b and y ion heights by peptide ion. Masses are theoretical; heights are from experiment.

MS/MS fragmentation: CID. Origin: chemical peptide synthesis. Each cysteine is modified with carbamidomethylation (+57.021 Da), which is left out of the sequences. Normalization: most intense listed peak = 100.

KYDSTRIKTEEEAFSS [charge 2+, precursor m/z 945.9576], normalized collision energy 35
407.193	6	b3
540.230	1	y5
669.273	2	y6
676.346	3	b11++
740.868	22	b12++
742.865	3	y13++
751.373	6	b6
776.386	40	b13++
798.315	1	y7
800.378	6	y14++
849.920	100	b14++
864.457	8	b7
881.910	18	y15++
893.436	82	b15++
899.363	3	y8
992.552	19	b8
1027.458	4	y9
1093.600	3	b9
1140.542	3	y10
1222.643	10	b10
1296.643	1	y11
1351.685	7	b11
1480.728	4	b12
1484.723	9	y13
1551.765	2	b13
1599.750	2	y14

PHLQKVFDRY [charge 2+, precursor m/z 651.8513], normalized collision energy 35
235.119	63	b2
338.182	37	y2
348.203	10	b3
350.177	1	y5++
414.224	4	y6++
425.750	3	b7++
453.209	21	y3
476.262	15	b4
478.253	3	y7++
483.264	4	b8++
534.795	19	y8++
561.314	87	b9++
600.278	37	y4
603.325	100	y9++
604.357	31	b5
699.346	40	y5
703.425	9	b6
827.441	42	y6
850.493	6	b7
955.500	49	y7
965.520	45	b8
1068.584	85	y8
1121.621	6	b9

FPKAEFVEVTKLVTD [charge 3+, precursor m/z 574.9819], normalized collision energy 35
235.092	15	y2
334.161	2	y3
360.689	2	b6++
388.232	6	y7++
410.224	10	b7++
444.261	3	b4
447.245	3	y4
452.753	4	y8++
474.745	25	b8++
502.287	2	y9++
524.279	20	b9++
638.850	7	b11++
640.343	2	y11++
676.388	26	y6
695.392	11	b12++
720.372	5	b6
744.927	100	b13++
775.456	14	y7
788.435	2	y14++
795.451	51	b14++
819.440	10	b7
904.499	9	y8
948.483	8	b8

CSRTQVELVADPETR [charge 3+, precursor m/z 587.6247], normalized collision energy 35
251.635	2	y4++
276.167	2	y2
309.148	1	y5++
366.677	2	b6++
394.201	5	y7++
431.198	14	b7++
450.743	8	y8++
487.740	50	b8++
502.262	32	y4
515.264	5	y9++
537.274	100	b9++
564.798	3	y10++
572.793	75	b10++
617.289	46	y5
630.306	42	b11++
633.277	2	b5
678.832	1	b12++
688.326	64	y6
732.346	4	b6
743.354	4	b13++
787.394	21	y7
793.878	1	b14++
861.388	8	b7
900.479	6	y8
974.472	8	b8
1029.521	2	y9

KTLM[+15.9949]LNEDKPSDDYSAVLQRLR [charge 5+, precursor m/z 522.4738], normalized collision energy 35
245.638	2	b4++
288.203	2	y2
302.180	2	b5++
314.866	6	y8+++
343.234	6	b3
359.202	6	b6++
363.858	1	b9+++
369.221	7	y9+++
392.761	16	y6++
423.723	4	b7++
428.280	36	y7++
445.905	1	y11+++
463.562	2	b12+++
471.796	100	y8++
474.916	2	y12+++
490.269	15	b4
501.905	7	b13+++
507.267	5	y13+++
545.284	2	b9++
549.965	3	y14+++
553.327	12	y9++
556.259	3	b14+++
585.270	6	b15+++
588.308	28	y15+++
593.810	1	b10++
603.353	8	b5
608.949	2	b16+++
610.841	4	y10++
631.322	57	y16+++
637.326	1	b11++
641.972	1	b17+++
668.354	2	y11++
669.336	21	y17+++
694.840	5	b12++
707.031	2	y18+++
717.396	3	b6
752.353	52	b13++
760.397	4	y13++
833.885	10	b14++
877.401	1	b15++

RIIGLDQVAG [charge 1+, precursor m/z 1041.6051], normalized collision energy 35
440.298	1	b4
553.382	4	b5
668.409	100	b6
796.468	4	b7
895.536	3	b8
966.573	10	b9

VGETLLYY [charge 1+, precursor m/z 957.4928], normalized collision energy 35
345.145	3	y2
387.187	3	b4
500.271	17	b5
571.313	2	y4
613.356	60	b6
672.360	3	y5
776.419	100	b7
858.424	2	y7

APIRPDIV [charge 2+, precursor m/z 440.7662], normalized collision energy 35
169.097	7	b2
231.170	7	y2
282.181	5	b3
325.685	32	b6++
356.721	2	y6++
382.227	100	b7++
405.248	74	y7++
599.351	13	y5
650.362	16	b6
712.435	28	y6
763.446	64	b7
809.488	2	y7

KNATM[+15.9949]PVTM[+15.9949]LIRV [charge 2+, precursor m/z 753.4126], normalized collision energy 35
243.145	2	b2
274.187	6	y2
314.182	3	b3
387.271	4	y3
415.230	4	b4
424.257	1	y7++
472.784	3	y8++
500.355	7	y4
503.738	1	b9++
546.301	5	y9++
560.280	1	b10++
562.265	10	b5
596.825	8	y10++
616.823	2	b11++
632.344	4	y11++
647.391	9	y5
659.318	5	b6
689.365	100	y12++
694.873	35	b12++
758.387	1	b7
847.507	3	y7
859.434	7	b8
944.560	87	y8
1006.470	2	b9
1091.595	15	y9
1119.554	2	b10
1192.643	9	y10
1232.638	4	b11
1263.680	11	y11
1377.723	10	y12
1388.739	2	b12